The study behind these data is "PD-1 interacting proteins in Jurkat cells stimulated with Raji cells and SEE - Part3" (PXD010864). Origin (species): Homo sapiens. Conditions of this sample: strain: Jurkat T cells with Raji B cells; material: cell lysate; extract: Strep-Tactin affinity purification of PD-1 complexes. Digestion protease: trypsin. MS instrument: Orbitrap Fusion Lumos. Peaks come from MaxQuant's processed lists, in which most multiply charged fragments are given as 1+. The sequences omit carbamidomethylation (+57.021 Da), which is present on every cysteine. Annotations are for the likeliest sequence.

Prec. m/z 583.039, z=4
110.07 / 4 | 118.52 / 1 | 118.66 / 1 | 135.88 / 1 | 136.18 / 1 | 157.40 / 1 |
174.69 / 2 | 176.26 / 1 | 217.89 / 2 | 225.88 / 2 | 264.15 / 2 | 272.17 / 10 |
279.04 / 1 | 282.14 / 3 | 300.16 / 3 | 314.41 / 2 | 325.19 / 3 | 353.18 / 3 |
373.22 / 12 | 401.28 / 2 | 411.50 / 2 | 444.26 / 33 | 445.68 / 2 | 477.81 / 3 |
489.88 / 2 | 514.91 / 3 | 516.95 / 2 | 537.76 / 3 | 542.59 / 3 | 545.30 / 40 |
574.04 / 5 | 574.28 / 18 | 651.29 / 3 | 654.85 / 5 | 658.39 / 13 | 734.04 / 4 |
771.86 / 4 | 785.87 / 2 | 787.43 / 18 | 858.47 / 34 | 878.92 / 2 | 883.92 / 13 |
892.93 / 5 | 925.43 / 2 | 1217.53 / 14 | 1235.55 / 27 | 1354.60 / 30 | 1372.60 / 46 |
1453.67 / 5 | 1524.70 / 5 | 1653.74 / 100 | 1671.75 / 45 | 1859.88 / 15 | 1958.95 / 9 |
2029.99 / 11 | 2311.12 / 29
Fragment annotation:
272.17 → y2
373.22 → y3
444.26 → y4
545.30 → y5
658.39 → y6
787.43 → y7
858.47 → y8
654.85 → y12++
1859.88 → y17
1958.95 → y18
2029.99 → y19
734.04 → y21+++
300.16 → b3
1235.55 → b12
1372.60 → b13
771.86 → b15++
1671.75 → b16
892.93 → b17++
264.15 → y5-H2O++
282.14 → b3-H2O
353.18 → b4-H2O
1217.53 → b12-H2O
1354.60 → b13-H2O
1453.67 → b14-H2O
1524.70 → b15-H2O
1653.74 → b16-H2O
883.92 → b17-H2O++
110.07 → immonium H
Proposed peptide: EGLAVAEEALVDHVAELTATPR plus a calcium ion in place of two protons (+37.947 Da), site not determined (90%)
Protein match: Unconventional myosin-Ig (MYO1G, B0I1T2) | Organism: Homo sapiens | Precursor neutral mass: 2328.127 Da